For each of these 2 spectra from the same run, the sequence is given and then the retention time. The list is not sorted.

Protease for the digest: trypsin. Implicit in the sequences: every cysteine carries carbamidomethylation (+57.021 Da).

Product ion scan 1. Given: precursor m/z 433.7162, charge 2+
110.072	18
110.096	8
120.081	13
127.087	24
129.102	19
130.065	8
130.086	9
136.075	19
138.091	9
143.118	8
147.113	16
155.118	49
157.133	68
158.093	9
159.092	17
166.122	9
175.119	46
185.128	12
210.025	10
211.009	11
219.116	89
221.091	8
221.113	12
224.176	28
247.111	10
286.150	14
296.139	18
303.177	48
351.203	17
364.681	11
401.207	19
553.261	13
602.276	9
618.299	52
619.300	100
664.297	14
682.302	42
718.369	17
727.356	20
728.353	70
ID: AIQ(+0.98)SDGFK (confident, 99%)
Fragment annotation: a2 (157.133), y6 (682.302), y1-H2O (129.102), b4 (401.207), y3 (351.203), y1 (147.113), y6-H2O (664.297), immonium F (120.081), y5 (553.261), b2 (185.128), y1-NH3 (130.086)
Eluted at 28.6 min

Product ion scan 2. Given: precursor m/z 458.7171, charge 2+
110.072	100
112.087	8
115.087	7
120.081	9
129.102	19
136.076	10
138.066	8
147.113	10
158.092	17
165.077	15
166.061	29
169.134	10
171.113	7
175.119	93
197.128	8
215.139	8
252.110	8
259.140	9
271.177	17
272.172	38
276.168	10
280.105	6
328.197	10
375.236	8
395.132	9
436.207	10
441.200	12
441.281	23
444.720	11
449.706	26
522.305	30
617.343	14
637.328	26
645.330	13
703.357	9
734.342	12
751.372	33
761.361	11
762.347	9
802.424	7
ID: (+27.99)-HNDFVTR (probable, 90%)
Fragment annotation: immonium H (110.072), y1 (175.119), y6 (751.372), y4 (522.305), b1 (166.061), y5 (637.328), y1-NH3 (158.092), y6-NH3 (734.342), y2 (276.168), y2-NH3 (259.140), b3 (395.132), immonium F (120.081), immonium R-NH3 (112.087), a1 (138.066), a2 (252.110), y3 (375.236), b2 (280.105)
Eluted at 27.7 min